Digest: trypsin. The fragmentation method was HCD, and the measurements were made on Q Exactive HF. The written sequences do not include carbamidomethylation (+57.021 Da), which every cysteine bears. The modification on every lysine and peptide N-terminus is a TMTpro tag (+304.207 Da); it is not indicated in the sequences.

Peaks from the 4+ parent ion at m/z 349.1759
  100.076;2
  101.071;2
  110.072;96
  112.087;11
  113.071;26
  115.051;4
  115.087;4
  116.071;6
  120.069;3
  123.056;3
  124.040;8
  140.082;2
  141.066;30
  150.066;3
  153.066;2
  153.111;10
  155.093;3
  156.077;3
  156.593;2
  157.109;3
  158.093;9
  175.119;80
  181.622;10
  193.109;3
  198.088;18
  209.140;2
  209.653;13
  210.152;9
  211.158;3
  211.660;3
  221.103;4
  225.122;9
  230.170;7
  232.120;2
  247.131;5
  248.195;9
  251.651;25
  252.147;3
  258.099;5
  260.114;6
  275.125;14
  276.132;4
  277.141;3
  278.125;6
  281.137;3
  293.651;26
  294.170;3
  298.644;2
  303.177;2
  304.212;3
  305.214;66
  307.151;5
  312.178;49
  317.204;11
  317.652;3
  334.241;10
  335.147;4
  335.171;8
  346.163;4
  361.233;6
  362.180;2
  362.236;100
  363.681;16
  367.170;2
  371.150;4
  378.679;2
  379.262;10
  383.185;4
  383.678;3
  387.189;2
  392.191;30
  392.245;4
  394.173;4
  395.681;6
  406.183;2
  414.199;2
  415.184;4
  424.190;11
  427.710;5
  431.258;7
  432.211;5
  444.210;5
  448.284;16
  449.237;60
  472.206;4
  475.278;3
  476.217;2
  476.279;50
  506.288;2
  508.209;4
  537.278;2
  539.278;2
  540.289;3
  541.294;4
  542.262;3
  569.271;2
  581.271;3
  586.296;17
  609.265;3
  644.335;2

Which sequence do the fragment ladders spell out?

The precursor ion (m/z 349.1759, charge 4+) has a neutral mass of 1392.674 Da.

y series, read from the C-terminus, starting from water plus a proton (19.018):
y1 175.119: +156.101 = R
y2 312.178: +137.059 = H
y3 449.237: +137.059 = H
y4 586.296: +137.059 = H
Mass difference, last y ion to MH+: 807.39 = residues not identified by this step

We read the b series from the N-terminus, starting from a proton (1.007):
b1 362.236: +361.229 = G with the terminal +304.21
b2 476.279: +114.043 = N

The complement of y 586.296 lies 332.11 from b 476.279: residues not identified by this step

Partial sequence: GN[332.11 Da]HHHR.

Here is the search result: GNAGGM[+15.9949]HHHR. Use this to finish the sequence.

AGGM[+15.9949] weighs 332.115, for the gap of 332.11.
Whole peptide: calculated 1392.675 Da, measured 1392.674.

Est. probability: 0.99
Annotation: H immonium at 110.072, R-NH3 immonium at 112.087, int. GG at 115.051, y2^2 at 156.593, y1-H2O at 157.109, y1-NH3 at 158.093, y1 at 175.119, y3^2 at 225.122, int. HH-CO at 247.131, int. HH at 275.125, y4^2 at 293.651, y2-H2O at 294.170, whole tag at 305.214, y2 at 312.178, a1 at 334.241, y5-CH4SO^2 at 335.171, b1 at 362.236, y6-CH4SO^2 at 363.681, y5^2 at 367.170, y7-CH4SO^2 at 392.191, y6^2 at 395.681, y7^2 at 424.190, y3-NH3 at 432.211, a2 at 448.284, y3 at 449.237, b2 at 476.279, y4-NH3 at 569.271, y4 at 586.296, b5-NH3 at 644.335